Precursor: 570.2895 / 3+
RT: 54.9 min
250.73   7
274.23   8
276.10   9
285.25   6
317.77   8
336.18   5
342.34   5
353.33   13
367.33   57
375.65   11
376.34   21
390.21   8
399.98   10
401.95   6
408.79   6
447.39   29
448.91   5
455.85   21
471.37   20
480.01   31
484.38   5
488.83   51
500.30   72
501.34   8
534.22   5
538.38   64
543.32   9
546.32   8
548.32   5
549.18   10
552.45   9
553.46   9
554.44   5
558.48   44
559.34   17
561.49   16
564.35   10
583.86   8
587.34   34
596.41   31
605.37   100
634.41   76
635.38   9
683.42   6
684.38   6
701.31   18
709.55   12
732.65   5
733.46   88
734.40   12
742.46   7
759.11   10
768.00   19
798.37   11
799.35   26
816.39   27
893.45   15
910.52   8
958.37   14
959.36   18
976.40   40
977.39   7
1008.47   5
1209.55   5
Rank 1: [TMT6plex]-LQYVC[Carbamidomethyl]DNSPEVR (99%)
Modified residues: a TMT 6/10/11-plex tag on the N-terminus and carbamidomethylation on C5
Precursor mass error: +0.8 ppm
Protein: Importin-5 (IPO5, O00410)
Position in protein: 911-922
Protein's organism: Homo sapiens
Residues whose order the peaks leave open: L1-Q2, P9-E10
Interpreted peaks:
250.73   7 (y4++)
274.23   8 (y2+)
276.10   9 (unknown)
285.25   6 (unknown)
317.77   8 (unknown)
336.18   5 (unknown)
342.34   5 (y6-H2O++)
353.33   13 (unknown)
367.33   57 (b4++)
375.65   11 (unknown)
376.34   21 (unknown)
390.21   8 (unknown)
399.98   10 (unknown)
401.95   6 (unknown)
408.79   6 (y7++)
447.39   29 (b5++)
448.91   5 (unknown)
455.85   21 (unknown)
471.37   20 (b2+)
480.01   31 (unknown)
484.38   5 (unknown)
488.83   51 (y8++)
500.30   72 (y4+)
501.34   8 (y4+ iso1)
534.22   5 (unknown)
538.38   64 (y9++)
543.32   9 (unknown)
546.32   8 (unknown)
548.32   5 (unknown)
549.18   10 (unknown)
552.45   9 (unknown)
553.46   9 (unknown)
554.44   5 (unknown)
558.48   44 (unknown)
559.34   17 (unknown)
561.49   16 (unknown)
564.35   10 (prec-H2O+++)
583.86   8 (unknown)
587.34   34 (y5+)
596.41   31 (b8-H2O++)
605.37   100 (b8++)
634.41   76 (b3+)
635.38   9 (b3+ iso1)
683.42   6 (y6-H2O+)
684.38   6 (unknown)
701.31   18 (y6+)
709.55   12 (b10-H2O++)
732.65   5 (unknown)
733.46   88 (b4+)
734.40   12 (b4+ iso1)
742.46   7 (unknown)
759.11   10 (b11-H2O++)
768.00   19 (b11++)
798.37   11 (y7-H2O+)
799.35   26 (y7-NH3+)
816.39   27 (y7+)
893.45   15 (b5+)
910.52   8 (unknown)
958.37   14 (y8-H2O+)
959.36   18 (y8-NH3+)
976.40   40 (y8+)
977.39   7 (y8+ iso1)
1008.47   5 (b6+)
1209.55   5 (b8+)

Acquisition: The sample derives from Homo sapiens. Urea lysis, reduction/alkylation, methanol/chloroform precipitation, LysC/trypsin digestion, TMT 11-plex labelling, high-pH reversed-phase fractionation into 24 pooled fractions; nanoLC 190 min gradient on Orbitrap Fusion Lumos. Recorded for this sample: run type: fraction series; strain: Jurkat; material: cells; health: T-cell acute lymphoblastic leukemia cell line; time: 4 hours; tmt channels: vehicle (DMSO) x3, ALV1 1 µM, ALV2 1 µM; fraction: 4. The protease here was trypsin. Acquisition details: instrument Orbitrap Fusion Lumos, fragmentation CID. Fragment masses are of low resolution, good to about 0.5 m/z.